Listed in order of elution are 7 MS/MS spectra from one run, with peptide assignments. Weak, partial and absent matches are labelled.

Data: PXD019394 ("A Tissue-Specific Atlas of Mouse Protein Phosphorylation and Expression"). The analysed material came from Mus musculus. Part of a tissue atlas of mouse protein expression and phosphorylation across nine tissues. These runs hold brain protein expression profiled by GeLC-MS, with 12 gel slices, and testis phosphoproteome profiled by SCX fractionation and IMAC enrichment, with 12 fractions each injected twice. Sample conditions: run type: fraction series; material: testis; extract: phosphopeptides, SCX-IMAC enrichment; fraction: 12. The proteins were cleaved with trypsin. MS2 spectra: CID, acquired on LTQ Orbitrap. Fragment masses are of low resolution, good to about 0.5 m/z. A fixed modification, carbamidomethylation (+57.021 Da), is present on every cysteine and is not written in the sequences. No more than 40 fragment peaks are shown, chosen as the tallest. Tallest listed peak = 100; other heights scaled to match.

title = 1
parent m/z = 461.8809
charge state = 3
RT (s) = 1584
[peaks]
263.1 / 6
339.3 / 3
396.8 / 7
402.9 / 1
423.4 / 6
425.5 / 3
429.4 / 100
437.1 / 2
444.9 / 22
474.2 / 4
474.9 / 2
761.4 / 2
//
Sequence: RLS(ph)PSAS(ph)PPRR
How sure: likely
Runners-up: RLS(ph)PS(ph)ASPPRR (unlikely)
Peak annotations (best match): y4++ = 263.1 | y8++ = 474.2 | b3 = 437.1 | b3-H3PO4 = 339.3 | b7-H3PO4 = 761.4 | precursor-H3PO4+++ = 429.4

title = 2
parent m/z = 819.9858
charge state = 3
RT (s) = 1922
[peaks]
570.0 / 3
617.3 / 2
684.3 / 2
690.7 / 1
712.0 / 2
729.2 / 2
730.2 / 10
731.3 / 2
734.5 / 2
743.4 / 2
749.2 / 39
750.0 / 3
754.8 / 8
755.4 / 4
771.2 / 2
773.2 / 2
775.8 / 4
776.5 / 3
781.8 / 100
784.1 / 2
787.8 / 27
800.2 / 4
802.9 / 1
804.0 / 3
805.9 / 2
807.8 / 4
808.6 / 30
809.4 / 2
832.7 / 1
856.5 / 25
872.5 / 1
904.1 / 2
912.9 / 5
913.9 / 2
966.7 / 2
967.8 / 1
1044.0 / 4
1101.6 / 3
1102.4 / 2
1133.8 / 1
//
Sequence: QKDFDISEQNDS(ph)S(ph)DEEKQR
How sure: possible
Runners-up: QKDFDIS(ph)EQNDSS(ph)DEEKQR (unlikely); QKDFDIS(ph)EQNDS(ph)SDEEKQR (unlikely)
Peak annotations (best match): y10++ = 684.3 | y13++ = 856.5 | y14++ = 912.9 | y16++ = 1044.0 | y17++ = 1101.6 | b5-NH3 = 617.3 | b6-NH3 = 730.2 | precursor-H3PO4+++ = 787.8 | b6-NH3 isotope = 731.3

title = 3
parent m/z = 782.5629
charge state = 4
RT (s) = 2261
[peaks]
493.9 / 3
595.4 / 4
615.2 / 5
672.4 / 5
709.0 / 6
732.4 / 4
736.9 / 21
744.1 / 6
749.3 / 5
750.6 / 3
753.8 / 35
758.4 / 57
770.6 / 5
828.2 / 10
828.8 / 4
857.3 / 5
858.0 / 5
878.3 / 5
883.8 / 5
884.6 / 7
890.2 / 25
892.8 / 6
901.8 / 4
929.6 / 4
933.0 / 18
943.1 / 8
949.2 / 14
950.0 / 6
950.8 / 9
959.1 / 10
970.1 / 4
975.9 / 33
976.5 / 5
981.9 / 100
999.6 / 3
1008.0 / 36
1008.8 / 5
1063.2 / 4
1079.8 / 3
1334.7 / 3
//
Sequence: ALFKPPEDSQDDES(ph)DSDAEEEQTT(ph)KR
How sure: unlikely
Runners-up: ALFKPPEDSQDDES(ph)DS(ph)DAEEEQTTKR (unlikely); ALFKPPEDSQDDES(ph)DSDAEEEQT(ph)TKR (unlikely); ALFKPPEDSQDDESDS(ph)DAEEEQTT(ph)KR (unlikely)
Peak annotations (best match): y13++ = 828.2 | y14++ = 892.8 | y15++ = 950.8 | y16++ = 1008.0 | y22++ = 1334.7 | y22+++ = 890.2 | y23+++ = 933.0 | y24+++ = 981.9 | b13++ = 736.9 | y16-H3PO4++ = 959.1 | y24-H3PO4+++ = 949.2 | y24-H2O+++ = 975.9 | precursor-H3PO4++++ = 758.4

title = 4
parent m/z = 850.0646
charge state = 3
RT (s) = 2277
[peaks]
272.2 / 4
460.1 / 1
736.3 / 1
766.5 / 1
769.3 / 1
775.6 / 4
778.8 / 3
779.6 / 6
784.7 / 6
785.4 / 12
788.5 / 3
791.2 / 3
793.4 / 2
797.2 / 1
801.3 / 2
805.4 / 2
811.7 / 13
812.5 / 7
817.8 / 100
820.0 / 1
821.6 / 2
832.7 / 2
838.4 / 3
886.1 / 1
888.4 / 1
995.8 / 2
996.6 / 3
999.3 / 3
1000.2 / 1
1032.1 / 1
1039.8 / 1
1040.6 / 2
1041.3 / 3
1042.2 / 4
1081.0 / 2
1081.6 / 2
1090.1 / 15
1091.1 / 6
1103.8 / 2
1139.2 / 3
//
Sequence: DKFS(ph)PTQDRPESSTVLKVT(ph)PR
How sure: possible
Runners-up: DKFS(ph)PTQDRPES(ph)STVLKVTPR (unlikely); DKFS(ph)PTQDRPESS(ph)TVLKVTPR (unlikely)
Peak annotations (best match): y2 = 272.2 | y20+++ = 811.7 | b19-H3PO4++ = 1090.1 | precursor-H3PO4+++ = 817.8

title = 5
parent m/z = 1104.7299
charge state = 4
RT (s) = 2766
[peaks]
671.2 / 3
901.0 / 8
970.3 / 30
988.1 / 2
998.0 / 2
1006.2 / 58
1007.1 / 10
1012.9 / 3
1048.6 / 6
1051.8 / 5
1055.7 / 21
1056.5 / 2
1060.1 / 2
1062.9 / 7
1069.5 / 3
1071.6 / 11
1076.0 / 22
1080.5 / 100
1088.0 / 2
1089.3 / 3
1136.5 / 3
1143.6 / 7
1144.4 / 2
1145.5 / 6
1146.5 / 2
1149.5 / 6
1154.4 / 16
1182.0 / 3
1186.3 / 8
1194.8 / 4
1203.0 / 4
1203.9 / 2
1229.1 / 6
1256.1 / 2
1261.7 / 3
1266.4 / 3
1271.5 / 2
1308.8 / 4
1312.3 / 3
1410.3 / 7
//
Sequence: GATEEEQQDS(ph)GS(ph)EPRGDEDDIPLGPQSNVSLLDQHQHLK
How sure: unlikely
Runners-up: GAT(ph)EEEQQDS(ph)GSEPRGDEDDIPLGPQSNVSLLDQHQHLK (unlikely); GAT(ph)EEEQQDSGS(ph)EPRGDEDDIPLGPQSNVSLLDQHQHLK (unlikely)
Peak annotations (best match): y18++ = 1006.2 | b19++ = 1089.3 | b13-H3PO4 = 1410.3 | b21-H3PO4++ = 1154.4 | b22-H3PO4++ = 1203.0 | y16++ or b16-H2O++ = 901.0 | b9-H2O or y26+++ = 970.3 | precursor-H3PO4++++ = 1080.5

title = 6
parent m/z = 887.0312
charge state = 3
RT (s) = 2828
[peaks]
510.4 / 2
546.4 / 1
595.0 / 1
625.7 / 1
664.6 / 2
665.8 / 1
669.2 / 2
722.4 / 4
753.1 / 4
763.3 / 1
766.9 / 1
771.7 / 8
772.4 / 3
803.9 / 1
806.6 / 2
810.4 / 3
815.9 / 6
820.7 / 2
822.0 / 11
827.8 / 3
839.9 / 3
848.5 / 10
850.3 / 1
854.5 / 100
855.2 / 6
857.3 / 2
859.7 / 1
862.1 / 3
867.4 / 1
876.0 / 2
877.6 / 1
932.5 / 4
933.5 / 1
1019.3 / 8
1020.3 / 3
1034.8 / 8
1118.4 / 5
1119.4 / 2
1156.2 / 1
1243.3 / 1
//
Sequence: RS(ph)TS(ph)PHDVDLCLVSPCEFSHR
How sure: likely
Runners-up: RST(ph)S(ph)PHDVDLCLVSPCEFSHR (unlikely); RS(ph)T(ph)SPHDVDLCLVSPCEFSHR (unlikely)
Peak annotations (best match): y7 = 932.5 | y8 = 1019.3 | y9 = 1118.4 | y12++ = 753.1 | y13++ = 810.4 | y17++ = 1034.8 | b13++ = 820.7 | b12-H3PO4++ = 722.4 | b14-H2O++ = 855.2 | precursor-H3PO4+++ = 854.5 | y7 isotope = 933.5 | y8 isotope = 1020.3

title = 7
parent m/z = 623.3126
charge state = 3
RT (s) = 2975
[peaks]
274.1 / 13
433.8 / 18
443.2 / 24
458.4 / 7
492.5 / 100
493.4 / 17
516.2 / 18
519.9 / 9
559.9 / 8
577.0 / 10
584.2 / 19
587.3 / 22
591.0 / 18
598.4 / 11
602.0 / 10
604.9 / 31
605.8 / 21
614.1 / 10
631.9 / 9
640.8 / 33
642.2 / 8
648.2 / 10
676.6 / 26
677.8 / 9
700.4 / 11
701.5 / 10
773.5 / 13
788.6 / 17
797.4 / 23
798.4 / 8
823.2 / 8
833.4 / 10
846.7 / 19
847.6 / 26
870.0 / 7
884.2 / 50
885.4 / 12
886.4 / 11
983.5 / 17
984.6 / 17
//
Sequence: GSDHSASLEPGELAELVR as its M+1 isotope
How sure: probable
Peak annotations: y2 = 274.1 | y4 = 516.2 | y5 = 587.3 | y6 = 700.4 | y8 = 886.4 | y9 = 983.5 | y9++ = 492.5 | b7 = 642.2 | b9 = 884.2 | b9++ = 443.2 | b11++ = 519.9 | b12++ = 584.2 | b13++ = 640.8 | b14++ = 676.6 | b16++ = 797.4 | b17++ = 846.7 | b9-H2O++ = 433.8 | b13-H2O++ = 631.9 | b16-H2O++ = 788.6